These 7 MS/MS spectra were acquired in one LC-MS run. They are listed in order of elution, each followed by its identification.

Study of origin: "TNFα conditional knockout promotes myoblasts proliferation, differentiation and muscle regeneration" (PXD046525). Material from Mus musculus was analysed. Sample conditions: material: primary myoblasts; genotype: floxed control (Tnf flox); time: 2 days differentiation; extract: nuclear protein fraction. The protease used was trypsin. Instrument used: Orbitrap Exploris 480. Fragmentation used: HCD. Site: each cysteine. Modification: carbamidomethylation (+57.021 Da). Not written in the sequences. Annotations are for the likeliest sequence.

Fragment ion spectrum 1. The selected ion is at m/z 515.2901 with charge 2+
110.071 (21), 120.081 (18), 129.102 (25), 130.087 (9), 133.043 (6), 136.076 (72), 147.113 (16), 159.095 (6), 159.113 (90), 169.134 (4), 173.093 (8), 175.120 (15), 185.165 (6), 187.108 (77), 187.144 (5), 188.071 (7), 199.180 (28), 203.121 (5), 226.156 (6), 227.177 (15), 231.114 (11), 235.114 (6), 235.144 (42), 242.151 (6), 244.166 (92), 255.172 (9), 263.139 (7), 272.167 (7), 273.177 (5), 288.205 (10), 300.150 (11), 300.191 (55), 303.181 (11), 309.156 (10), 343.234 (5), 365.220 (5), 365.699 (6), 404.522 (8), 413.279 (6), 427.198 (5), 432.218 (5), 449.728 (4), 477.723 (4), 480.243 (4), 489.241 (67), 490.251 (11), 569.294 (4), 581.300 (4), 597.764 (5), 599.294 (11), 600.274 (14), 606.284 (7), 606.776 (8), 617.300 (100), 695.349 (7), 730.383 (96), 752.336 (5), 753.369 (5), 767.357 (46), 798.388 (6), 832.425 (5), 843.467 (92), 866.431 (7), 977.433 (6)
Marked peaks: 175.120 -> y_1 | 303.181 -> y_3 | 432.218 -> y_4 | 489.241 -> y_5 | 617.300 -> y_6 | 309.156 -> y_6++ | 730.383 -> y_7 | 365.699 -> y_7++ | 843.467 -> y_8 | 187.108 -> b_2 | 300.191 -> b_3 | 413.279 -> b_4 | 599.294 -> y_6-H2O | 600.274 -> y_6-NH3 | 300.150 -> y_6-H2O++ | 159.113 -> a_2 | 199.180 -> internal LL-CO | 227.177 -> internal LL | 242.151 -> internal LQ
Ranked matches: {"SVLLQGEGAR": "near certain"}
Chemical formula: C43H76N14O15
Precursor mass error: +4.1 ppm
Explained intensity: 56%
Species: Mus musculus

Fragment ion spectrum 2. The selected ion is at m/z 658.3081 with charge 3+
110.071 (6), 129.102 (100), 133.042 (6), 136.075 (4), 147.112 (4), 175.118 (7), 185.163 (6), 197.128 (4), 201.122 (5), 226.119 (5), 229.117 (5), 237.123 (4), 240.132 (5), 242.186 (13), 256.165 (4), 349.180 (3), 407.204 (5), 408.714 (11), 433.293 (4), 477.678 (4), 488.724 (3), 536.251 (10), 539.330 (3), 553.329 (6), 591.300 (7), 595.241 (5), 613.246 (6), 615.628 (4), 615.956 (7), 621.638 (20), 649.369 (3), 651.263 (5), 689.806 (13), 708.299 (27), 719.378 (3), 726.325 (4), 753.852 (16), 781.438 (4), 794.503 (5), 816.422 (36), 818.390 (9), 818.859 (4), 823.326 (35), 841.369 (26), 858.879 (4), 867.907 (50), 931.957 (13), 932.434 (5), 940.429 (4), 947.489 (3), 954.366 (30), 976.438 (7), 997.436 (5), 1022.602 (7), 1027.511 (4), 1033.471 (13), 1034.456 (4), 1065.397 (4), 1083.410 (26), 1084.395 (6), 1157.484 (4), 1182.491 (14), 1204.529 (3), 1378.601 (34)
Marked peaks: 175.118 -> y_1 | 349.180 -> y_3 | 591.300 -> y_5 | 719.378 -> y_6 | 816.422 -> y_7 | 408.714 -> y_7++ | 976.438 -> y_8 | 488.724 -> y_8++ | 1033.471 -> y_9 | 867.907 -> y_16++ | 613.246 -> b_6 | 726.325 -> b_7 | 841.369 -> b_8 | 940.429 -> b_9 | 997.436 -> b_10 | 1157.484 -> b_11 | 858.879 -> y_16-H2O++ | 595.241 -> b_6-H2O | 110.071 -> imm(H) | 133.042 -> imm(C(cam))
Ranked matches: {"HTSADTLDVGCPQLESSR": "near certain"}
Chemical formula: C79H129N25O32S
Precursor mass error: +3.5 ppm
Explained intensity: 30%
Species: Mus musculus

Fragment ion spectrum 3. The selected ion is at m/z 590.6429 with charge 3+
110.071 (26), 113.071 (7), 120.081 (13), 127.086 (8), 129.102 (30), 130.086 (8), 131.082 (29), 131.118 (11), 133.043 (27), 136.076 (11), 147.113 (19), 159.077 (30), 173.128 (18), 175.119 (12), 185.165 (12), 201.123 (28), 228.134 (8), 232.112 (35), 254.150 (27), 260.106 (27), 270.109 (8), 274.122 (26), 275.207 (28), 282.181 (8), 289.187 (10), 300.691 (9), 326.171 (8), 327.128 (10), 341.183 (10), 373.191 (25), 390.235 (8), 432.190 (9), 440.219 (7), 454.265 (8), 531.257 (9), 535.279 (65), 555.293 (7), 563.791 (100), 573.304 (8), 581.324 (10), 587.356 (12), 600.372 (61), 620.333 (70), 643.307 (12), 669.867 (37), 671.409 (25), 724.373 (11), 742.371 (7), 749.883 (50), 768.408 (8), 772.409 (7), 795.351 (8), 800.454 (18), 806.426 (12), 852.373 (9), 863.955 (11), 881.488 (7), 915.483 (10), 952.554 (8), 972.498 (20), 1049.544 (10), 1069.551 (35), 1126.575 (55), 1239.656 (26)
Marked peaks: 147.113 -> y_1 | 275.207 -> y_2 | 390.235 -> y_3 | 600.372 -> y_5 | 300.691 -> y_5++ | 671.409 -> y_6 | 800.454 -> y_7 | 915.483 -> y_8 | 972.498 -> y_9 | 1069.551 -> y_10 | 535.279 -> y_10++ | 1126.575 -> y_11 | 563.791 -> y_11++ | 1239.656 -> y_12 | 620.333 -> y_12++ | 669.867 -> y_13++ | 749.883 -> y_14++ | 806.426 -> y_15++ | 159.077 -> b_2 | 432.190 -> b_4 | 531.257 -> b_5 | 129.102 -> y_1-H2O | 130.086 -> y_1-NH3 | 254.150 -> b_3-H2O | 131.082 -> a_2 | 173.128 -> internal SL-CO | 201.123 -> internal SL | 232.112 -> internal CV-CO | 260.106 -> internal CV | 270.109 -> internal PGD | 274.122 -> internal LC | 282.181 -> internal APL | 326.171 -> internal PLD | 327.128 -> internal GPGD | 373.191 -> internal LCV | 454.265 -> internal PLDK | 133.043 -> imm(C(cam))
Ranked matches: {"ASLCVLGPGDEAPLDKK": "near certain"}
Chemical formula: C76H128N20O26S
Precursor mass error: +2.2 ppm
Explained intensity: 79%
Species: Mus musculus

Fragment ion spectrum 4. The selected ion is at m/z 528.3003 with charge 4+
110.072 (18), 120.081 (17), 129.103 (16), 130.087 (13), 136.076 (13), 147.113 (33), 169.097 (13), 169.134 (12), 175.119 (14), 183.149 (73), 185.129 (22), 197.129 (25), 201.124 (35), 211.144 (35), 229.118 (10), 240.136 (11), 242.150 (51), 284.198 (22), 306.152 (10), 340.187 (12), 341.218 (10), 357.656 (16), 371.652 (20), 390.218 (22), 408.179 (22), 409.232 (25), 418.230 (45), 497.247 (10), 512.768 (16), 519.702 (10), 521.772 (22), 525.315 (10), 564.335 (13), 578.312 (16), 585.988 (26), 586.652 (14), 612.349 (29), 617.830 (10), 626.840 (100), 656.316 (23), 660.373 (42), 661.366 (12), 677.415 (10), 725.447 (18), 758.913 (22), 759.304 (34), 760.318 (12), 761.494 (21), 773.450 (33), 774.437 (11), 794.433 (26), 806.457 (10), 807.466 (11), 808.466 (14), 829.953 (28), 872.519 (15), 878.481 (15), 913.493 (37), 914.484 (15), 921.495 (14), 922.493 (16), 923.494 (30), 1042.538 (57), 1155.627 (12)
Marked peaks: 175.119 -> y_1 | 409.232 -> y_3 | 758.913 -> y_13++ | 794.433 -> y_14++ | 829.953 -> y_15++ | 878.481 -> y_16++ | 585.988 -> y_16+++ | 242.150 -> b_2 | 110.072 -> imm(H)
Ranked matches: {"IQIPAAPIREEVAAEIPHR": "very likely"}
Chemical formula: C94H156N28O27
Precursor mass error: +1.2 ppm
Explained intensity: 16%
Species: Mus musculus

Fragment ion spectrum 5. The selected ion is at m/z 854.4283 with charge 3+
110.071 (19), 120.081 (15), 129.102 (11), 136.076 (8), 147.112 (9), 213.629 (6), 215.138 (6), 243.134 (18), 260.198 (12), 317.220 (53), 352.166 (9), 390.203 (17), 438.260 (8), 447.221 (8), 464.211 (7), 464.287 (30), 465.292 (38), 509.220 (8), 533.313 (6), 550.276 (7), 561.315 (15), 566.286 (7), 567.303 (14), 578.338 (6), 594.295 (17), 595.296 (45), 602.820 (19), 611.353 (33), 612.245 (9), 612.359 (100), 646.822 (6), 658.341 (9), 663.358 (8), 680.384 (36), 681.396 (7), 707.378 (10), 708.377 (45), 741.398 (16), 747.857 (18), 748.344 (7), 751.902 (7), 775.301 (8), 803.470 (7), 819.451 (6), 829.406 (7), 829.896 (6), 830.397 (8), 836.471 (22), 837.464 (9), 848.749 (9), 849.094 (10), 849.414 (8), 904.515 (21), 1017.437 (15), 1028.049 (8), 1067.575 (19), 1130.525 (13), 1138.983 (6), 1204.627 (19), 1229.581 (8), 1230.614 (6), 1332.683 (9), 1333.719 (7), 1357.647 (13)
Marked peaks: 803.470 -> y_7 | 904.515 -> y_8 | 1067.575 -> y_9 | 1204.627 -> y_10 | 602.820 -> y_10++ | 1332.683 -> y_11 | 775.301 -> b_6 | 1017.437 -> b_8 | 509.220 -> b_8++ | 1130.525 -> b_9 | 1229.581 -> b_10 | 1357.647 -> b_11 | 747.857 -> b_12++ | 594.295 -> y_10-NH3++ | 658.341 -> y_11-NH3++ | 707.378 -> y_12-H2O++ | 848.749 -> parent-NH3+++ | 110.071 -> imm(H) | 136.076 -> imm(Y)
Ranked matches: {"CDRDLDELIVQHYTELTTAIR": "very likely"}
Chemical formula: C109H177N31O38S
Precursor mass error: +1.5 ppm
Explained intensity: 25%
Species: Mus musculus

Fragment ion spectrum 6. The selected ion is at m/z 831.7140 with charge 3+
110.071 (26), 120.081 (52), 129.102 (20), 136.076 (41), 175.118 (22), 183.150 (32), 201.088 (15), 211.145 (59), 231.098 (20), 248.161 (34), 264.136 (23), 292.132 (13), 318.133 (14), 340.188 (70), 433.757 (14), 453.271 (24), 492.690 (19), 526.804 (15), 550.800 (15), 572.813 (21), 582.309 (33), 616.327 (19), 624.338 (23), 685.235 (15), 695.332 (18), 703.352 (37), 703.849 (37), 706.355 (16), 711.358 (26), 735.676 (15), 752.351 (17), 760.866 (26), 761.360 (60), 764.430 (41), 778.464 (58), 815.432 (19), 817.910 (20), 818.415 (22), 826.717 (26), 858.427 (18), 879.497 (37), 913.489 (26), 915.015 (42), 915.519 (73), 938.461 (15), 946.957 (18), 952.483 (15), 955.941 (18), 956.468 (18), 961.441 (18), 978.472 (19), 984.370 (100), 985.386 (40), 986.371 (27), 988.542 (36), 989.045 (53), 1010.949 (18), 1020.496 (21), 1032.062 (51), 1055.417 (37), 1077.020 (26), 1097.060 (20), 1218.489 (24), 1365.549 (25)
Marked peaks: 984.370 -> y_7 | 492.690 -> y_7++ | 1055.417 -> y_8 | 1218.489 -> y_9 | 1365.549 -> y_10 | 433.757 -> b_7++ | 1020.496 -> b_16++ | 129.102 -> y_1-H2O | 711.358 -> b_11-NH3++ | 120.081 -> imm(F) | 136.076 -> imm(Y)
Ranked matches: {"REEKPLLMMFYAPWCSM(+15.99)CK": "very likely"}
Chemical formula: C110H169N27O29S5
Precursor mass error: +0.7 ppm
Explained intensity: 20%
Species: Mus musculus

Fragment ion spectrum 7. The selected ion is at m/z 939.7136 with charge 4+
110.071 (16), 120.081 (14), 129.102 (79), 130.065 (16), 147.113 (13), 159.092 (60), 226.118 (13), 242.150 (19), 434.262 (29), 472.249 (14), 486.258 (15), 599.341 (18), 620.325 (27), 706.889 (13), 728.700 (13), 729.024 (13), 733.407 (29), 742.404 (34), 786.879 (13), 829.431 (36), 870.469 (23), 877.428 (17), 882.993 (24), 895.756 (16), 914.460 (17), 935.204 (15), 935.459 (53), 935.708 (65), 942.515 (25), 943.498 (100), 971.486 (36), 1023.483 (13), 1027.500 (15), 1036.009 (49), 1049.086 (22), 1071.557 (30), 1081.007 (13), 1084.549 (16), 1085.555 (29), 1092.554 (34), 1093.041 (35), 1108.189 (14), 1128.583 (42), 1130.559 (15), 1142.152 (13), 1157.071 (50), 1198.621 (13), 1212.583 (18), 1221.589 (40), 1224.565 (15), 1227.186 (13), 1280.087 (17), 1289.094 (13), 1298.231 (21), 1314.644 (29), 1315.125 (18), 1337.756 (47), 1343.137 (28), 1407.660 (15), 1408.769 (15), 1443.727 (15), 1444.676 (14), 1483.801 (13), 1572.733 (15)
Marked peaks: 147.113 -> y_1 | 434.262 -> y_4 | 620.325 -> y_6 | 733.407 -> y_7 | 870.469 -> y_8 | 1085.555 -> y_10 | 971.486 -> y_17++ | 1036.009 -> y_18++ | 1092.554 -> y_19++ | 728.700 -> y_19+++ | 1157.071 -> y_20++ | 1221.589 -> y_21++ | 1343.137 -> y_23++ | 895.756 -> y_23+++ | 1407.660 -> y_24++ | 486.258 -> b_4 | 599.341 -> b_5 | 829.431 -> b_7 | 942.515 -> b_8 | 1071.557 -> b_9 | 1128.583 -> b_10 | 1314.644 -> b_11 | 1572.733 -> b_13 | 786.879 -> b_13++ | 1108.189 -> b_28+++ | 129.102 -> y_1-H2O | 1027.500 -> y_18-NH3++ | 1212.583 -> y_21-H2O++ | 935.204 -> parent-H2O++++ | 935.459 -> parent-NH3++++ | 242.150 -> internal QI | 110.071 -> imm(H) | 159.092 -> imm(W) | 935.708 -> parent-NH3++++ 13C
Ranked matches: {"KIEDLTELEGWEELEDNEKEQISQHIADLSSK": "near certain"}
Chemical formula: C161H255N41O62
Precursor mass error: +5.1 ppm
Explained intensity: 62%
Species: Mus musculus